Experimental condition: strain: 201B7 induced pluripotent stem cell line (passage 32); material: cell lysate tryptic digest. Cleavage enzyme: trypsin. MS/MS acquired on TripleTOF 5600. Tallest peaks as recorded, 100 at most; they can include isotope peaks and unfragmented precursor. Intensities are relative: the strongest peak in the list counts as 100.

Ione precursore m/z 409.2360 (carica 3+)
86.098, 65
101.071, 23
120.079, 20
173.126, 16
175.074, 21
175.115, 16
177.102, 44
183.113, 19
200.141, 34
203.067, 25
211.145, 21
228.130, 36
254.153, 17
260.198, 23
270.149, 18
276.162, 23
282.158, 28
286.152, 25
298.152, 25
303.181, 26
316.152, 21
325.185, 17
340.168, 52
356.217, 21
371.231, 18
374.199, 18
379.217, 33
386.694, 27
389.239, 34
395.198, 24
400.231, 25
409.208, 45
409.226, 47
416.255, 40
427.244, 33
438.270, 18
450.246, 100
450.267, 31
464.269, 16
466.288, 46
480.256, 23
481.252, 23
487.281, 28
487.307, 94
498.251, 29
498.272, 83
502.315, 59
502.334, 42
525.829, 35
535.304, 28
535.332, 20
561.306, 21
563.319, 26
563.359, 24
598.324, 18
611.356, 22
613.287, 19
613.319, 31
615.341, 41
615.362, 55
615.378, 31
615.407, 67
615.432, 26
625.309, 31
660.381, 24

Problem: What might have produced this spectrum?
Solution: QAVQALQALQR [very high]

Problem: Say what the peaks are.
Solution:
| m/z | ion |
|---|---|
| 303.18 | y2 |
| 487.31 | y4 |
| 615.36 | y5 |
| 464.27 | y8^2 |
| 498.27 | b5 |
| 611.36 | b6 |
| 286.15 | y2-NH3 |
| 356.22 | y6-NH3^2 |
| 480.26 | b5-H2O |
| 481.25 | b5-NH3 |
| 101.07 | a1 |
| 86.10 | Imm-L/I |

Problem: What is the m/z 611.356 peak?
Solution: The identity of the m/z 611.356 peak is b6: the first 6 residues (QAVQAL), charge 1+.

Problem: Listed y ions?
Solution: y2, y4, y5 and y8.

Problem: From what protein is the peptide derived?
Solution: Polyhomeotic-like protein 1 (PHC1, P78364), residues 35 to 45.